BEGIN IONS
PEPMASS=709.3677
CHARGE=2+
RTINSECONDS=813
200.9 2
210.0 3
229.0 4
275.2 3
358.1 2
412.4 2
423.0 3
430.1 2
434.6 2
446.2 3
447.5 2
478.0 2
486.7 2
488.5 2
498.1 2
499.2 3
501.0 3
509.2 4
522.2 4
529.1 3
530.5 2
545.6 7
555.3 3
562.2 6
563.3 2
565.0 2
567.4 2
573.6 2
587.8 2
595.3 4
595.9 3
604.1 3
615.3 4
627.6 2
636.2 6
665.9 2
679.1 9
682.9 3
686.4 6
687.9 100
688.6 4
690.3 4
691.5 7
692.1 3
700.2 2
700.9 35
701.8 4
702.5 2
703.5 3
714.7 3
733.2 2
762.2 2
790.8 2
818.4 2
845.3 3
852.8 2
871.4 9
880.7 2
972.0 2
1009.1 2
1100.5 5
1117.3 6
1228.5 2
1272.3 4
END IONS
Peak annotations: b7 (871.4), b9 (1100.5), b2 (229.0), y9²⁺ (595.3), y3 (446.2), b3 (358.1), y6 (818.4)
Hits:
#1 VEEELRDTQK(carb)K [75%]
#2 VEEELRDTQKK(carb) [10%]
From protein: Tropomyosin isoforms a/b/d/f (lev-11, Q22866)
Species: Caenorhabditis elegans
Observed mass: 1416.721 Da

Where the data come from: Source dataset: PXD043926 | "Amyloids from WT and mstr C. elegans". The sample originates from Caenorhabditis elegans. Young adult worms homogenized in NP-40 lysis buffer, Benzonase-treated; insoluble pellet washed, amyloids recovered in water washes and salted out with 200 mM NaCl; trypsin and chymotrypsin digestion; Orbitrap Fusion Lumos LC-MS/MS. Sample details: strain: N2; genotype: wild type; material: whole worms; time: young adult; extract: amyloid enrichment (water-recovered, NaCl-precipitated insoluble fraction). Protein cleavage by trypsin. The instrument was Orbitrap Fusion Lumos, and the fragmentation method was HCD. Low-resolution MS/MS; allow 0.5 m/z on fragment masses.